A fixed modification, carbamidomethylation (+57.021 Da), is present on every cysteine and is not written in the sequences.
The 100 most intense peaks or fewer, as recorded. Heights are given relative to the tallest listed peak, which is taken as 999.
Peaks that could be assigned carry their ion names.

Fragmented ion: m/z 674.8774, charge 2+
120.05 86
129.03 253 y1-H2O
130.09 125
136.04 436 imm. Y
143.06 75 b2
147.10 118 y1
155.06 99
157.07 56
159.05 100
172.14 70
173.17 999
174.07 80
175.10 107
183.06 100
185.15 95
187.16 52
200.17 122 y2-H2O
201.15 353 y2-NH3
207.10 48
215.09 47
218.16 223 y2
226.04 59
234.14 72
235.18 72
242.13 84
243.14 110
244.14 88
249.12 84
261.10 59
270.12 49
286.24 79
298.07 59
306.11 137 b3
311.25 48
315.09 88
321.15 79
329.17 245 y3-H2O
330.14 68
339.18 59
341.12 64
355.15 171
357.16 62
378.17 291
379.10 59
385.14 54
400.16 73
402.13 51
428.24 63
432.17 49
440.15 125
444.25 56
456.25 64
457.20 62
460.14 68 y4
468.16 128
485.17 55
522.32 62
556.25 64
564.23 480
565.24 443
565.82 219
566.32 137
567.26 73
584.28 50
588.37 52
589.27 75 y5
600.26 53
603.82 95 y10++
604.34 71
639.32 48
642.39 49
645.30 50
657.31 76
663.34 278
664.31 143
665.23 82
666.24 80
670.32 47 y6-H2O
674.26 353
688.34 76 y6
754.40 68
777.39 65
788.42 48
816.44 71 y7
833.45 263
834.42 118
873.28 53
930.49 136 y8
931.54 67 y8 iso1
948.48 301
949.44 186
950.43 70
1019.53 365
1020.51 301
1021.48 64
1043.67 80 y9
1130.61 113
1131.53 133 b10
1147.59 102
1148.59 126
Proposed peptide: AAYLNKVELEAK (high, 99%)
Elemental formula: C61H101N15O19; Theoretical neutral mass: 1347.7398 Da; Share of listed intensity explained: 22%; Cleavages seen: 9 of 11; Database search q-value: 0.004; From protein: Keratin, type II cytoskeletal 4 (KRT4, P19013); Residues: 250-261; Species: Homo sapiens; Observed mass: 1347.740 Da; Order not fixed by the main ion series: L9-E10

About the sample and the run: The sample is from Homo sapiens. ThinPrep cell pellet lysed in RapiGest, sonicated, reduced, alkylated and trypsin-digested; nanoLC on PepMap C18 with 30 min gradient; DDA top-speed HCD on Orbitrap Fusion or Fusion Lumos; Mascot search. The proteins had been digested by trypsin. Fragment masses are of low resolution, good to about 0.5 m/z.